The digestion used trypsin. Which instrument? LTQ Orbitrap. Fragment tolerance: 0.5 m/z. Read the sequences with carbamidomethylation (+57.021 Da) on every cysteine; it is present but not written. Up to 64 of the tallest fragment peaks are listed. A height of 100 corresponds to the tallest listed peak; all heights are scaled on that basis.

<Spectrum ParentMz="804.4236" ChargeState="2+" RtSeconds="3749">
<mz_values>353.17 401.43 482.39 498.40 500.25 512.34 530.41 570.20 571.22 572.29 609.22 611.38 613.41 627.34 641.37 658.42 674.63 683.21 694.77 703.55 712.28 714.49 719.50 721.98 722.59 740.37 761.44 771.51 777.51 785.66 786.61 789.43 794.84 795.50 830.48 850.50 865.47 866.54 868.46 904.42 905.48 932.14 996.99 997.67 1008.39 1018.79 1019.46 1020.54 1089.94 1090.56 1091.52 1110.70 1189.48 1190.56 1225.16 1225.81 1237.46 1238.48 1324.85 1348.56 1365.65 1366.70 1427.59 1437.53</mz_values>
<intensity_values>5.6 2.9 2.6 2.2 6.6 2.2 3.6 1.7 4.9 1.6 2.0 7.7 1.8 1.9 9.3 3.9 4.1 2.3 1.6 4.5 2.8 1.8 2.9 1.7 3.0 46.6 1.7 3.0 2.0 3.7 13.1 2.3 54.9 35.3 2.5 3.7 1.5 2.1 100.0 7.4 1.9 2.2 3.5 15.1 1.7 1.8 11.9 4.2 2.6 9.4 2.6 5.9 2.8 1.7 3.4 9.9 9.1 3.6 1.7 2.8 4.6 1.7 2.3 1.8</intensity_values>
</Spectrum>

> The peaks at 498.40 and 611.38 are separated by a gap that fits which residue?
The observed gap, 112.98, agrees with the residue mass of leucine or isoleucine (L/I), 113.08.

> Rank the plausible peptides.
1. AVLVDLEPGTMDSVR(+6) - 99%

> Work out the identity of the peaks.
[(868.46, "y(8)"), (740.37, "b(7)"), (795.50, "parent-H2O^2"), (997.67, "y(9)"), (1225.81, "y(11)"), (611.38, "b(6)"), (1110.70, "y(10)"), (850.50, "y(8)-H2O"), (771.51, "y(7)"), (722.59, "b(7)-H2O"), (719.50, "y(13)^2"), (482.39, "y(4)"), (1427.59, "b(14)"), (498.40, "b(5)"), (866.54, "a(9)"), (613.41, "y(5)"), (714.49, "y(6)")]

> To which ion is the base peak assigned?
m/z 868.46 = y(8); the last 8 residues (PGTMDSVR), charge 1+.

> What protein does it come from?
Tubulin beta-4A chain (Tubb4a, Q9D6F9), residues 63 to 77; number of other genes with the same peptide: 1.